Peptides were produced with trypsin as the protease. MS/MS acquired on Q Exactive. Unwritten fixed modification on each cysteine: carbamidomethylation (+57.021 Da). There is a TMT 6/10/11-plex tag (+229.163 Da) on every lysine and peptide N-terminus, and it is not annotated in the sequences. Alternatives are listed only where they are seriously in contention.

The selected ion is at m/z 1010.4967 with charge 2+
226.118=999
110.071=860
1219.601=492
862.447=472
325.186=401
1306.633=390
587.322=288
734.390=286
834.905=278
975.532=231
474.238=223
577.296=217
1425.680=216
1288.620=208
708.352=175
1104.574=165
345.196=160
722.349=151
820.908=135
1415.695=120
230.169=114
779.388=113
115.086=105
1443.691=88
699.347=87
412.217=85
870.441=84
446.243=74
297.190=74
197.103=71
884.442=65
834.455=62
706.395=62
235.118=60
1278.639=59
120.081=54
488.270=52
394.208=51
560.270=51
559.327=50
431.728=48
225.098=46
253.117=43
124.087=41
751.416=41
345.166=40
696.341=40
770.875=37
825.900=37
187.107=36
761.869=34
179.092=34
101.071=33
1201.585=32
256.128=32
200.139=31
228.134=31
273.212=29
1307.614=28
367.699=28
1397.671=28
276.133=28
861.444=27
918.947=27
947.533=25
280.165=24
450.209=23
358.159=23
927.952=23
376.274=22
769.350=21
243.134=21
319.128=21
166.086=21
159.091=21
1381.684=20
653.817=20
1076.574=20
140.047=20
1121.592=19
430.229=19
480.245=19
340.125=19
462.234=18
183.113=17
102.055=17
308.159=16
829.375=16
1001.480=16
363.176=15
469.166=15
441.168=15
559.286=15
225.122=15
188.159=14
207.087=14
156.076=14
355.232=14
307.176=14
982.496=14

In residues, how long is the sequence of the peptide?
Its length is 15 residues.

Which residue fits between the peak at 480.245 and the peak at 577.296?
It works out to 97.051, which fits proline (P) (residue mass 97.053).

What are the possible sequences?
DELFQLEDSHPQVSF, probability 0.99

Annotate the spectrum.
166.086: y1; 253.117: y2; 480.245: y4; 577.296: y5; 345.196: b1; 474.238: b2; 587.322: b3; 734.390: b4; 862.447: b5; 975.532: b6; 1104.574: b7; 1219.601: b8; 1306.633: b9; 1443.691: b10; 722.349: b10(2+); 770.875: b11(2+); 834.905: b12(2+); 884.442: b13(2+); 927.952: b14(2+); 462.234: y4-H2O; 559.286: y5-H2O; 560.270: y5-NH3; 696.341: y6-H2O; 1201.585: b8-H2O; 1288.620: b9-H2O; 1425.680: b10-H2O; 761.869: b11-H2O(2+); 825.900: b12-H2O(2+); 918.947: b14-H2O(2+); 446.243: a2; 559.327: a3; 706.395: a4; 834.455: a5; 947.533: a6; 1076.574: a7; 1278.639: a9; 1415.695: a10; 1001.480: prec-H2O(2+); 187.107: int. VS; 197.103: int. SH-CO; 200.139: int. QV-CO; 207.087: int. SH-H2O; 225.098: int. SH; 225.122: int. EL-H2O; 226.118: int. PQ; 228.134: int. QV; 235.118: int. HP; 243.134: int. EL; 276.133: int. FQ; 325.186: int. PQV; 340.125: int. DSH; 358.159: int. LED; 363.176: int. HPQ; 412.217: int. PQVS; 450.209: int. SHPQ; 469.166: int. EDSH; 101.071: immonium Q; 102.055: immonium E; 110.071: immonium H; 120.081: immonium F; 230.169: tag ion

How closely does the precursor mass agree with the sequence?
Error in ppm: 0.0 (calculated m/z 1010.4967).

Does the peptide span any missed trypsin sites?
No missed cleavages.

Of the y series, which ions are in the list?
y1, y2, y4 and y5.